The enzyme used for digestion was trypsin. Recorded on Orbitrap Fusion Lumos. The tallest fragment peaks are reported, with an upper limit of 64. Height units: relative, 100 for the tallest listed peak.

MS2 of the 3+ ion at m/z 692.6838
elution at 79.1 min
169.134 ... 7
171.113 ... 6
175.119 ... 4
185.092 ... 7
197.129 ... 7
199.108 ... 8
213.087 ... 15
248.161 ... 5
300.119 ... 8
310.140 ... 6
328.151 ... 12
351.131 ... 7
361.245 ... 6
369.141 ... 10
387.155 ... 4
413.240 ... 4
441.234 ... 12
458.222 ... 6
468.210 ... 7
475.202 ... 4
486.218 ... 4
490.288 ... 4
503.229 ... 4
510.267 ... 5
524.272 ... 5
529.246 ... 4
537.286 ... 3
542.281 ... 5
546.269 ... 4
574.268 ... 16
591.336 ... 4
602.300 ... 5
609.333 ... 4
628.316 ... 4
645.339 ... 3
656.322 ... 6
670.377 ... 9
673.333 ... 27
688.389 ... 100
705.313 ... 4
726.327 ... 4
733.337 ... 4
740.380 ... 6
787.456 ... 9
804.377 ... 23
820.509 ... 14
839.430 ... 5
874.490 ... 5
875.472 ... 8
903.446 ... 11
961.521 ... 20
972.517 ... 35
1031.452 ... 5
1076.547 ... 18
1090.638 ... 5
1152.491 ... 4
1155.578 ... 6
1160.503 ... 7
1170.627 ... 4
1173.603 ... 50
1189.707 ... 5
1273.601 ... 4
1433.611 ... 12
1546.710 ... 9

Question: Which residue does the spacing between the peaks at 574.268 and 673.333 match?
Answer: The residue mass of valine (V) is 99.068, which matches the gap of 99.065.

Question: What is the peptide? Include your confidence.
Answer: AAGM(+15.99)QVVMVPDSSVPTELTK 99%

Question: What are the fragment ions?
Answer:
169.134,internal VP-CO
171.113,internal PT-CO
185.092,internal PD-CO
197.129,internal VP
199.108,internal PT
213.087,internal PD
248.161,y2
300.119,internal PDS
310.140,internal PTE-H2O
328.151,internal PTE
361.245,y3
441.234,internal PTEL
475.202,b5
486.218,internal PDSSV
490.288,y4
510.267,b6-CH4SO
542.281,internal PTELT
546.269,a6
574.268,b6
591.336,y5
609.333,b7-CH4SO
645.339,a7
670.377,y6-H2O
673.333,b7
688.389,y6
740.380,b8-CH4SO
787.456,y7
804.377,b8
874.490,y8
903.446,b9
961.521,y9
1076.547,y10
1173.603,y11

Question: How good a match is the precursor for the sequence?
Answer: Calculated m/z 692.6832 implies an error of +0.8 ppm.

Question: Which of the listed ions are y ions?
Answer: y2, y3, y4, y5, y6, y7, y8, y9, y10 and y11.